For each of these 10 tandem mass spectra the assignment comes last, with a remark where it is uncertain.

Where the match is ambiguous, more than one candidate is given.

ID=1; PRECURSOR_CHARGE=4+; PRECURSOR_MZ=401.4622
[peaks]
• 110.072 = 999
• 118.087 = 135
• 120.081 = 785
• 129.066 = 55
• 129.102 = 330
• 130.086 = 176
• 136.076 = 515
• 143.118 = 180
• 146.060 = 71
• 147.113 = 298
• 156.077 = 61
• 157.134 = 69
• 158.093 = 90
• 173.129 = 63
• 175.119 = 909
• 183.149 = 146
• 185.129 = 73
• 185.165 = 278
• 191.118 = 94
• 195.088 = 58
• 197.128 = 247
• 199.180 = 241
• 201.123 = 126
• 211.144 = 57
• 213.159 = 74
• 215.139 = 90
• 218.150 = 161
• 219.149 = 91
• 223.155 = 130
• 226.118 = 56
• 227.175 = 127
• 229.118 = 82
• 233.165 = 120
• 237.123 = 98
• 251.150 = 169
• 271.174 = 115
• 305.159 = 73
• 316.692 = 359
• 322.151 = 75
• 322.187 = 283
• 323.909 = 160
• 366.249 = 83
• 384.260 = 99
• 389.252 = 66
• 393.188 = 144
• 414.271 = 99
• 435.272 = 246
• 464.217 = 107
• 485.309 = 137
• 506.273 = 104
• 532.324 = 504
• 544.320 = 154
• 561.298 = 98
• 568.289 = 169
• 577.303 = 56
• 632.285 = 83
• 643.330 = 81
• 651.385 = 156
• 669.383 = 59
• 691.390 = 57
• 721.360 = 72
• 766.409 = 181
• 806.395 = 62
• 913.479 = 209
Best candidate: [Formyl]-VGHALHYQHPIFR
Match confidence: 90%
Elemental formula: C75H107N23O17
Mass error: -1.1 ppm
Residues the ladder does not order: V1-H3
Matched peaks: [(175.12, "y1"), (322.19, "y2"), (435.27, "y3"), (532.32, "y4"), (669.38, "y5"), (322.15, "b3"), (393.19, "b4"), (506.27, "b5"), (643.33, "b6"), (806.40, "b7"), (158.09, "y1-NH3"), (305.16, "y2-NH3"), (157.13, "internal-AL-CO"), (183.15, "internal-PI-CO"), (185.13, "internal-AL"), (195.09, "internal-GH"), (211.14, "internal-PI"), (223.16, "internal-LH-CO"), (251.15, "internal-LH"), (110.07, "immonium H"), (120.08, "immonium F"), (136.08, "immonium Y")]

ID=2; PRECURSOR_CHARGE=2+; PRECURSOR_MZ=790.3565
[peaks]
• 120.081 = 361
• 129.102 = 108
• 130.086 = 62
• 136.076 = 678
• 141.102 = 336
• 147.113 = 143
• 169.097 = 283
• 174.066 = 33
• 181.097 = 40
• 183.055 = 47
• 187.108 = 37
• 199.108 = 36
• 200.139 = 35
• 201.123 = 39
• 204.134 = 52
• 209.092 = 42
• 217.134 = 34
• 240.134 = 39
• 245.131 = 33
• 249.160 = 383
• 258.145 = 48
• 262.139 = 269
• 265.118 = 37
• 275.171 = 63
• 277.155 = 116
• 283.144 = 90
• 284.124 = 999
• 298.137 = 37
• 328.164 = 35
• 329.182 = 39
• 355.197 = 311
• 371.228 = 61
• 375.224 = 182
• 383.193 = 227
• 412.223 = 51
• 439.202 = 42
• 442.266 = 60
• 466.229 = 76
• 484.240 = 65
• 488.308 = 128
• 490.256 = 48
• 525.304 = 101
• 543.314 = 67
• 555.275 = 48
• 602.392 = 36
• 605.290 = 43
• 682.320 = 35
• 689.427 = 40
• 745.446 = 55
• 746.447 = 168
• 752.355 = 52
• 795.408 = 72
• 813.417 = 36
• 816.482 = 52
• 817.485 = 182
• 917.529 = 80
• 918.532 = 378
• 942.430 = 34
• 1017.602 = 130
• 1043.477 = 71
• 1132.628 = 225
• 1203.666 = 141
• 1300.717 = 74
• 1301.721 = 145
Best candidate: EPFYTW[Trp->Kynurenin]FDSQAGK
Match confidence: 75%
Matched peaks: [(147.11, "y1"), (204.13, "y2"), (275.17, "y3"), (490.26, "y5"), (605.29, "y6"), (752.36, "y7"), (942.43, "y8"), (1043.48, "y9"), (129.10, "y1-H2O"), (130.09, "y1-NH3"), (187.11, "y2-NH3"), (258.15, "y3-NH3"), (209.09, "b2-H2O"), (199.11, "a2"), (120.08, "immonium F"), (136.08, "immonium Y")]

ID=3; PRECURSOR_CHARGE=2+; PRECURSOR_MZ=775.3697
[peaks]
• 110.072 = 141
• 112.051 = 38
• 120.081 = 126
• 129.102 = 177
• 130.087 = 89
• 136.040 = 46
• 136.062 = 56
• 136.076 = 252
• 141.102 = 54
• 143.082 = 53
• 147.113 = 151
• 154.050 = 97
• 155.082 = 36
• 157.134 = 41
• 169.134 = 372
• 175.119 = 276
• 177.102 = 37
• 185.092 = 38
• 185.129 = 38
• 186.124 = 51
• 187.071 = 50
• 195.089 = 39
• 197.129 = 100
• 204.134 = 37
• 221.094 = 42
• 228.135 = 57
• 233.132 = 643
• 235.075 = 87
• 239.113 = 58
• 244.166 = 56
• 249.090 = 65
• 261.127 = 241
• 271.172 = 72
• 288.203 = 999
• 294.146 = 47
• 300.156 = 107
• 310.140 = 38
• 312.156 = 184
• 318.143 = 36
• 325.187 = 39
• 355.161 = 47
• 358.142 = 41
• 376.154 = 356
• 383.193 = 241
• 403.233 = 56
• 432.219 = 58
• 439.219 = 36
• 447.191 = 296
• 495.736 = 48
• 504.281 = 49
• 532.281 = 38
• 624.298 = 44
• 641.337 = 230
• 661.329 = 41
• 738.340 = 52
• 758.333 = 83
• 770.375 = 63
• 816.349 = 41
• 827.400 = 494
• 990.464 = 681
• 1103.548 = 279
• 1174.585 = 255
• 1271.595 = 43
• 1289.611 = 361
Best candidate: M[Oxidation]IDALYGEHTDLR
Match confidence: 99%
Elemental formula: C66H104N18O23S
Mass error: +0.4 ppm
Residues the ladder does not order: M1-I2
Matched peaks: [(175.12, "y1"), (288.20, "y2"), (403.23, "y3"), (504.28, "y4"), (641.34, "y5"), (770.38, "y6"), (827.40, "y7"), (990.46, "y8"), (495.74, "y8++"), (1103.55, "y9"), (1174.59, "y10"), (1289.61, "y11"), (261.13, "b2"), (376.15, "b3"), (447.19, "b4"), (1271.60, "y11-H2O"), (197.13, "b2-CH4SO"), (312.16, "b3-CH4SO"), (358.14, "b3-H2O"), (383.19, "b4-CH4SO"), (233.13, "a2"), (157.13, "internal-AL-CO"), (185.13, "internal-AL"), (187.07, "internal-DA"), (221.09, "internal-YG"), (239.11, "internal-HT"), (300.16, "internal-IDA"), (110.07, "immonium H"), (136.08, "immonium Y")]

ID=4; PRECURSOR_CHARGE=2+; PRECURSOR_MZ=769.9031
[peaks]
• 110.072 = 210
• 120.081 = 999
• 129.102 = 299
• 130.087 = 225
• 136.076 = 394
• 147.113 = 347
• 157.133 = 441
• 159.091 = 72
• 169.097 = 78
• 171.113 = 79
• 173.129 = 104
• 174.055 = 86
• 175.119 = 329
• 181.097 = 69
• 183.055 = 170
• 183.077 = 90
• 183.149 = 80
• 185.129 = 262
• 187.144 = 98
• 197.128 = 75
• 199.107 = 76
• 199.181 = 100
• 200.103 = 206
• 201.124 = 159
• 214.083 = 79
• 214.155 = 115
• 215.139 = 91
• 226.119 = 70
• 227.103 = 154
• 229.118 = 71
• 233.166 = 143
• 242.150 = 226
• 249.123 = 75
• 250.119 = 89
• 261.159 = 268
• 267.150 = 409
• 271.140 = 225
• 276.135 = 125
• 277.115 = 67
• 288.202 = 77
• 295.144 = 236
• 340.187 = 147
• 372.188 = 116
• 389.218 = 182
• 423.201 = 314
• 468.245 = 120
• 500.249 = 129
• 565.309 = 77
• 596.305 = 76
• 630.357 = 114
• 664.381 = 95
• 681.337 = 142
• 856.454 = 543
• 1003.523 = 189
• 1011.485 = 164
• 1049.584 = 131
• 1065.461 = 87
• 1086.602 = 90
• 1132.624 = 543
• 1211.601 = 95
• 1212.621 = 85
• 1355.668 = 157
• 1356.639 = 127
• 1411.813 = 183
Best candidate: FFQLFPELQQNK
Match confidence: 99%
Elemental formula: C74H107N17O19
Mass error: -0.8 ppm
Residues the ladder does not order: P6-E7, L8-Q9
Matched peaks: [(147.11, "y1"), (261.16, "y2"), (389.22, "y3"), (630.36, "y5"), (856.45, "y7"), (1003.52, "y8"), (295.14, "b2"), (423.20, "b3"), (129.10, "y1-H2O"), (130.09, "y1-NH3"), (372.19, "y3-NH3"), (500.25, "y4-NH3"), (267.15, "a2"), (340.19, "internal-PEL"), (468.25, "internal-PELQ"), (596.31, "internal-PELQQ"), (120.08, "immonium F")]

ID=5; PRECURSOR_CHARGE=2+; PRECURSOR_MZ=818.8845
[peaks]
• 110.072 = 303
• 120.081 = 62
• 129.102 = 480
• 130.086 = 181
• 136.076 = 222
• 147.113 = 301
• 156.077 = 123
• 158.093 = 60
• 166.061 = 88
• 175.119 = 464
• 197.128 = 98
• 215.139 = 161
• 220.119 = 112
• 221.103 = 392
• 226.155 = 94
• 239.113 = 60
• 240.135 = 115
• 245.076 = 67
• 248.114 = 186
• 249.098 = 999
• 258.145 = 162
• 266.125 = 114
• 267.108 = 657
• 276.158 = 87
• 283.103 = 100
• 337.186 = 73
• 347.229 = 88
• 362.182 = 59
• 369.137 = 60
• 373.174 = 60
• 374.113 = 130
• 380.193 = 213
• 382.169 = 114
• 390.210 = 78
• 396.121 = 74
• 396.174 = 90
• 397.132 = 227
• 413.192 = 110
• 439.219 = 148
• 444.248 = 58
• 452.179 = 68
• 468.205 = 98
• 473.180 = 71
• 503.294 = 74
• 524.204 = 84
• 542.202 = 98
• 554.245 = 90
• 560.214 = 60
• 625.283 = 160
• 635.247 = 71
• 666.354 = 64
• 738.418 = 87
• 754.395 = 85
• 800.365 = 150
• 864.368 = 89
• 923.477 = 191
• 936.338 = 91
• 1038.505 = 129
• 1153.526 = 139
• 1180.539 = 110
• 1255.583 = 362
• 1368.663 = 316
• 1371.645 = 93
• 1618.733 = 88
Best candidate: QHFQQETIADYEK
Match confidence: 99%
Elemental formula: C72H105N19O25
Mass error: +0.9 ppm
Residues the ladder does not order: Q1-H2, Q4-I8
Matched peaks: [(147.11, "y1"), (276.16, "y2"), (439.22, "y3"), (554.25, "y4"), (625.28, "y5"), (1371.65, "y11"), (266.13, "b2"), (413.19, "b3"), (129.10, "y1-H2O"), (130.09, "y1-NH3"), (258.15, "y2-H2O"), (248.11, "b2-H2O"), (249.10, "b2-NH3"), (1180.54, "b10-H2O"), (110.07, "immonium H"), (120.08, "immonium F"), (136.08, "immonium Y")]

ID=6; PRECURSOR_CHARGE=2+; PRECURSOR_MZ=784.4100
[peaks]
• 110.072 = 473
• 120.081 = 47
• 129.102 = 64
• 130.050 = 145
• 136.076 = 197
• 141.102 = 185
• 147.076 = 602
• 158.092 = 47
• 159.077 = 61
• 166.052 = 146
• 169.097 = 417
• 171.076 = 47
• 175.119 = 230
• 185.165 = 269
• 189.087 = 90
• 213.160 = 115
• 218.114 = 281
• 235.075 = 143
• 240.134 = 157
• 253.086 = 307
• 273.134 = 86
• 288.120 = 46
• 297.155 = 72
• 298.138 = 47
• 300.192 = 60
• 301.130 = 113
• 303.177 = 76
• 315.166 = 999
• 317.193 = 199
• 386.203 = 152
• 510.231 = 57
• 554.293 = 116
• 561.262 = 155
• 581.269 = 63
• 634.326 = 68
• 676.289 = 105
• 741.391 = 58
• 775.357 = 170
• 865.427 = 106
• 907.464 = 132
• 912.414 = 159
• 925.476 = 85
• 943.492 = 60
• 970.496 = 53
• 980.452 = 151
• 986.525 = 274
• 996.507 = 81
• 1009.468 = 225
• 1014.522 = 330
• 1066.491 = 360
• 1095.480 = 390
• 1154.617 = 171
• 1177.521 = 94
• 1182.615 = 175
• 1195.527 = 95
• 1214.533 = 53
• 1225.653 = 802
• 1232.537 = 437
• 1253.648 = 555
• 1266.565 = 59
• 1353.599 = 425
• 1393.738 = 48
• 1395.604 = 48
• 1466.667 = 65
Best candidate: IREEAAATTAPAAPAQ
Match confidence: 90%
Elemental formula: C66H110N20O24
Mass error: +3.4 ppm
Residues the ladder does not order: I1-A7, P11-A12
Matched peaks: [(147.08, "y1"), (218.11, "y2"), (315.17, "y3"), (386.20, "y4"), (554.29, "y6"), (741.39, "b7"), (943.49, "b9"), (1014.52, "b10"), (1182.62, "b12"), (1253.65, "b13"), (130.05, "y1-NH3"), (297.16, "y3-H2O"), (298.14, "y3-NH3"), (925.48, "b9-H2O"), (996.51, "b10-H2O"), (986.53, "a10"), (1154.62, "a12"), (1225.65, "a13"), (240.13, "internal-APA")]

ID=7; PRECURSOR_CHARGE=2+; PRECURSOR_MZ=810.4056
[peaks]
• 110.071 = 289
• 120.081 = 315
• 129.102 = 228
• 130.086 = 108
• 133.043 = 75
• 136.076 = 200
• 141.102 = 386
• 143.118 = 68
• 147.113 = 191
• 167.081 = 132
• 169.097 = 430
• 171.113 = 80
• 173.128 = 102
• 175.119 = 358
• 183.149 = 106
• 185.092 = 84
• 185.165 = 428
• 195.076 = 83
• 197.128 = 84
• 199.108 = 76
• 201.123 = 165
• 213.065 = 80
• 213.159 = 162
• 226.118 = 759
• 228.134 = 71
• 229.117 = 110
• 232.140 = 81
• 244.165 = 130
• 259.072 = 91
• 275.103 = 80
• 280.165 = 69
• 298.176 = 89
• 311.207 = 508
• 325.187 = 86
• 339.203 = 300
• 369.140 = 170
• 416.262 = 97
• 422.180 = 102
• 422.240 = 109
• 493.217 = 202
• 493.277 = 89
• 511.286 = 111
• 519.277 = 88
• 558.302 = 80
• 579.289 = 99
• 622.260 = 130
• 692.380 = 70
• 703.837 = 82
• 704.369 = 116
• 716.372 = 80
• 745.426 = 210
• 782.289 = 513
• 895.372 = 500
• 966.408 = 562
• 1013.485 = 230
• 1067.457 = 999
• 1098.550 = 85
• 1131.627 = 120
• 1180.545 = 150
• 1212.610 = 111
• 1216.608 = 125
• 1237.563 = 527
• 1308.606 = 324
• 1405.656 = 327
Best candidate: LVPAGLTALC[Carbamidomethyl]EAC[Carbamidomethyl]SR picked at isotope +2
Match confidence: 90%
Elemental formula: C67H116N20O22S2
Residues the ladder does not order: L1-V2, C13-S14
Matched peaks: [(175.12, "y1"), (422.18, "y3"), (493.22, "y4"), (622.26, "y5"), (782.29, "y6"), (895.37, "y7"), (966.41, "y8"), (1067.46, "y9"), (1180.55, "y10"), (1237.56, "y11"), (1308.61, "y12"), (1405.66, "y13"), (213.16, "b2"), (185.17, "a2"), (141.10, "internal-PA-CO"), (143.12, "internal-GL-CO"), (169.10, "internal-PA"), (171.11, "internal-GL"), (197.13, "internal-VP"), (226.12, "internal-PAG"), (325.19, "internal-VPAG"), (339.20, "internal-PAGL"), (511.29, "internal-PAGLTA"), (133.04, "immonium C(cam)")]

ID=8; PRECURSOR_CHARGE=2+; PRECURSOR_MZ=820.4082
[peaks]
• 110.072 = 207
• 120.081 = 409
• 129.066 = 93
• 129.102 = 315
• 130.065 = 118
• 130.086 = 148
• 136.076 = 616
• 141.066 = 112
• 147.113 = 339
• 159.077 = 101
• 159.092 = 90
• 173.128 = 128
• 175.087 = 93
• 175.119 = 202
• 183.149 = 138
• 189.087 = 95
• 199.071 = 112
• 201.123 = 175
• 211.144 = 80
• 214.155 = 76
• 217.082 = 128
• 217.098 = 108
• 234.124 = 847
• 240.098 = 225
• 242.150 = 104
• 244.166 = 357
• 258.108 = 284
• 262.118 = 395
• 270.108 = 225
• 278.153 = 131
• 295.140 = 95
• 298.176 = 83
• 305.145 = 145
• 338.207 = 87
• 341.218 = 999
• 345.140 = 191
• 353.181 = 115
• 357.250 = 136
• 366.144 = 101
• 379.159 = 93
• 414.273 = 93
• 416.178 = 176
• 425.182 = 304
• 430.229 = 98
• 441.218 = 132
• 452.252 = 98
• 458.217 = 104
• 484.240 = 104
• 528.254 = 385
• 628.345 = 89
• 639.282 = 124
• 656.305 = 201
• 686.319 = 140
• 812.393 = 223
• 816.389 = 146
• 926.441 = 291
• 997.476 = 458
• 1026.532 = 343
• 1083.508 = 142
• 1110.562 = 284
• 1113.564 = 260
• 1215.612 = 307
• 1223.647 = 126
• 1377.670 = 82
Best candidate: ASEQLLANGVQSYMK picked at isotope +1
Match confidence: 90%
Elemental formula: C70H115N19O24S
Residues the ladder does not order: A1-S2, E3-Q4, G9-V10
Matched peaks: [(147.11, "y1"), (278.15, "y2"), (441.22, "y3"), (528.25, "y4"), (656.31, "y5"), (812.39, "y7"), (926.44, "y8"), (997.48, "y9"), (1110.56, "y10"), (1223.65, "y11"), (159.08, "b2"), (416.18, "b4"), (129.10, "y1-H2O"), (130.09, "y1-NH3"), (639.28, "y5-NH3"), (141.07, "b2-H2O"), (270.11, "b3-H2O"), (345.14, "internal-SEQ"), (379.16, "internal-QSY"), (136.08, "immonium Y")]

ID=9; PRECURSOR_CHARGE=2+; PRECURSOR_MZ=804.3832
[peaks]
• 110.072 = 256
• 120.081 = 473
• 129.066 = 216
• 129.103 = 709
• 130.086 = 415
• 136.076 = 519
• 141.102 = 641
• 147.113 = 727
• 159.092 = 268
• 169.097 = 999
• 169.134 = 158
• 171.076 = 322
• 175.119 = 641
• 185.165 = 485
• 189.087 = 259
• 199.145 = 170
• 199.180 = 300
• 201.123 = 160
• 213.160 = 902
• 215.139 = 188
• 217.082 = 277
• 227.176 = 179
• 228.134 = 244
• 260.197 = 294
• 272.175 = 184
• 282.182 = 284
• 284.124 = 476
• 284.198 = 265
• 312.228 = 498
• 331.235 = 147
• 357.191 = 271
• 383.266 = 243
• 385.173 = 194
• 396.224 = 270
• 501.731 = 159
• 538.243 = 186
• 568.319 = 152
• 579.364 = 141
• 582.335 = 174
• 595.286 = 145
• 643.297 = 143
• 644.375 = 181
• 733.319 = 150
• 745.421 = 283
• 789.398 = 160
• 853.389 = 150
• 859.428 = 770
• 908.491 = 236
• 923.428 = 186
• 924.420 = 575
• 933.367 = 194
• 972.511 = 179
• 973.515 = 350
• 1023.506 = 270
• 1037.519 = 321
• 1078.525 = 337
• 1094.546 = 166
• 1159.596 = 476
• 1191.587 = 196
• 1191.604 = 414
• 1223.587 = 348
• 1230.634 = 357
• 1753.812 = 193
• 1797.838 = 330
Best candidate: TAEQ[Deamidated]VC[Carbamidomethyl]SVLDSLER
Match confidence: 35%
Not ruled out: TLSSFFPGMEESFK picked at isotope +1, 5%
Matched peaks, taking the likeliest candidate: [(175.12, "y1"), (1078.53, "y9"), (1159.60, "y10-H2O"), (284.12, "b3-H2O")]

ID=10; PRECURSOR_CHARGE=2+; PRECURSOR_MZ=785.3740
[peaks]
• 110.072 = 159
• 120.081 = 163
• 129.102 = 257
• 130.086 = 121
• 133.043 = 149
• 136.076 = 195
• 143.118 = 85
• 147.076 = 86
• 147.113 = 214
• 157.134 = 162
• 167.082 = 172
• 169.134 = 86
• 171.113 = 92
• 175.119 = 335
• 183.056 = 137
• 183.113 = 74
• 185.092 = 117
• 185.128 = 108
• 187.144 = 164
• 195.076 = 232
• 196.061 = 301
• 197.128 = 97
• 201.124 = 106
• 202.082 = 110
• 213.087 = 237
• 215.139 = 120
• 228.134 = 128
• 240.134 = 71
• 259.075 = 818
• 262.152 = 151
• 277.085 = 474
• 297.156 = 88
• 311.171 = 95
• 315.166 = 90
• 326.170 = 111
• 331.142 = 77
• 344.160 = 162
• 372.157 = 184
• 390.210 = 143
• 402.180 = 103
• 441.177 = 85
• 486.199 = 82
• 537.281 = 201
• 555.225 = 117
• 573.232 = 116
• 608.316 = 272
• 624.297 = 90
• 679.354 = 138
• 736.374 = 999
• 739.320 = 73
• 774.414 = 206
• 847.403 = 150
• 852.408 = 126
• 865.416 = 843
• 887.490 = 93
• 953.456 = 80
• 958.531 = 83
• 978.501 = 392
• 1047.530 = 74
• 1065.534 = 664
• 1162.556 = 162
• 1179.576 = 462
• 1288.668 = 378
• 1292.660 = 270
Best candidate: EM[Oxidation]LNSLEGAAFQSR picked at isotope +1
Match confidence: 99%
Elemental formula: C65H105N19O24S
Residues the ladder does not order: E1-M2
Matched peaks: [(175.12, "y1"), (262.15, "y2"), (390.21, "y3"), (537.28, "y4"), (608.32, "y5"), (679.35, "y6"), (736.37, "y7"), (865.42, "y8"), (978.50, "y9"), (1065.53, "y10"), (1179.58, "y11"), (1292.66, "y12"), (277.09, "b2"), (847.40, "y8-H2O"), (1047.53, "y10-H2O"), (1162.56, "y11-NH3"), (213.09, "b2-CH4SO"), (259.08, "b2-H2O"), (326.17, "b3-CH4SO"), (372.16, "b3-H2O"), (486.20, "b4-H2O"), (573.23, "b5-H2O"), (183.11, "internal-SL-H2O"), (201.12, "internal-SL"), (202.08, "internal-NS"), (228.13, "internal-LN"), (297.16, "internal-LNS-H2O"), (315.17, "internal-LNS"), (120.08, "immonium F")]

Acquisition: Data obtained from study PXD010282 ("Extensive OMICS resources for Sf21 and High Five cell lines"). Species in the dataset: Spodoptera frugiperda and Trichoplusia ni. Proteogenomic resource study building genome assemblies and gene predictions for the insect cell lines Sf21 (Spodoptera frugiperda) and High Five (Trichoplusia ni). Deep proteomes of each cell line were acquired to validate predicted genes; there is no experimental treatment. For digestion, trypsin was used. Note that fragments of known charge are reported as if singly charged.